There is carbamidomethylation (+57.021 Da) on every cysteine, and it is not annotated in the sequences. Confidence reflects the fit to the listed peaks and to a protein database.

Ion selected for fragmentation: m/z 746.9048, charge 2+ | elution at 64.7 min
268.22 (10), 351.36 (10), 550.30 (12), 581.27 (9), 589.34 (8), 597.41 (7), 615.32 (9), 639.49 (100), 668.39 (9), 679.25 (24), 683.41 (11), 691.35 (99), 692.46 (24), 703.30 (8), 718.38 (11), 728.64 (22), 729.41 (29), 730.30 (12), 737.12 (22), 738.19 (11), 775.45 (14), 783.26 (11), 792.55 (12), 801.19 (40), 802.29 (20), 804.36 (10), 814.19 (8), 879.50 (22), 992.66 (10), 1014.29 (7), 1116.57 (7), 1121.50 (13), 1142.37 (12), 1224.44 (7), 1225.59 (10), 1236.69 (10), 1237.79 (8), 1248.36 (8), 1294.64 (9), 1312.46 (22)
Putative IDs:
1) ELEELSLEAQGIR[+6.0201] | 99%
Modifications: a heavy SILAC label on R13
Error: +5.0 ppm
Share of listed intensity explained: 26%
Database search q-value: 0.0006
Protein match: Eukaryotic translation initiation factor 5B (Eif5b, Q05D44)
Residues: 61-73
Taxon: Mus musculus
Measured neutral mass: 1491.795 Da
Assignments: 351.36 -> y3, 550.30 -> y5, 679.25 -> y6, 792.55 -> y7, 879.50 -> y8, 992.66 -> y9, 1121.50 -> y10, 814.19 -> b7, 1014.29 -> b9, 1142.37 -> b10, 1312.46 -> b12, 775.45 -> y7-NH3, 683.41 -> b6-H2O, 1294.64 -> b12-H2O

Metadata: Taxon: Mus musculus. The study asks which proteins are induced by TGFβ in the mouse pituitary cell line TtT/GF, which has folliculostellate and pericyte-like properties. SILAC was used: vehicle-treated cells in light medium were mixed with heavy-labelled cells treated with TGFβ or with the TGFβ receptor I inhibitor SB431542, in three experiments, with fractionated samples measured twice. Experimental condition: strain: TtT/GF; material: cultured cells; silac mix: vehicle (light) and SB431542 TGFβ receptor I inhibitor (heavy); fraction: fraction 2. Digestion of the proteins employed trypsin. MS used: LTQ Orbitrap. Fragment m/z values are accurate only to about 0.5.